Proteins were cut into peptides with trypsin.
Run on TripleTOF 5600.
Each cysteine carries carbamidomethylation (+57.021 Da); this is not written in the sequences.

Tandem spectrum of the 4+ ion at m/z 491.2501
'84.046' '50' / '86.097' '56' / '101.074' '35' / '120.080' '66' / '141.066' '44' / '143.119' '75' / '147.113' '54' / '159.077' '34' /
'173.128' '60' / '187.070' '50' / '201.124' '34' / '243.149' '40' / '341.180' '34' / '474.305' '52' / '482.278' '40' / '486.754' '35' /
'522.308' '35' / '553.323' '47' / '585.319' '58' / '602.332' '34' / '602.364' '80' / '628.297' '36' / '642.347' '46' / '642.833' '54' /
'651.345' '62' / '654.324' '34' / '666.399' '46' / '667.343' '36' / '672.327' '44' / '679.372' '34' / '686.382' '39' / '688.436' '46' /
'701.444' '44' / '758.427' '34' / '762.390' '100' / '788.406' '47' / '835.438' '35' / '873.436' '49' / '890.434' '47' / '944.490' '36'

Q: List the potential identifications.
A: ADSINKPFAQQCQDLVK, high, 99%

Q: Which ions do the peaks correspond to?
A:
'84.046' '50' Imm-Q-NH3 / '86.097' '56' Imm-L/I / '101.074' '35' none / '120.080' '66' Imm-F / '141.066' '44' none / '143.119' '75' none / '147.113' '54' y1+ / '159.077' '34' a2+ /
'173.128' '60' none / '187.070' '50' b2+ / '201.124' '34' none / '243.149' '40' none / '341.180' '34' none / '474.305' '52' none / '482.278' '40' none / '486.754' '35' parent-H2O++++ /
'522.308' '35' none / '553.323' '47' none / '585.319' '58' y5-NH3+ / '602.332' '34' none / '602.364' '80' none / '628.297' '36' none / '642.347' '46' none / '642.833' '54' none /
'651.345' '62' none / '654.324' '34' none / '666.399' '46' none / '667.343' '36' y11++ / '672.327' '44' none / '679.372' '34' none / '686.382' '39' none / '688.436' '46' none /
'701.444' '44' none / '758.427' '34' none / '762.390' '100' y6+ / '788.406' '47' y13++ / '835.438' '35' none / '873.436' '49' b8+ / '890.434' '47' y7+ / '944.490' '36' b9+

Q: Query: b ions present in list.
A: b2, b8 and b9.

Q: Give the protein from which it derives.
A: Sphingomyelin phosphodiesterase 4 (SMPD4, Q9NXE4), residues 57 to 73.

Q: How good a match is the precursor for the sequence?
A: We calculate m/z 491.2492, so the error is +1.8 ppm.

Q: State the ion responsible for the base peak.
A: mz=762.390; ion=y6+; description=the last 6 residues (CQDLVK), charge 1+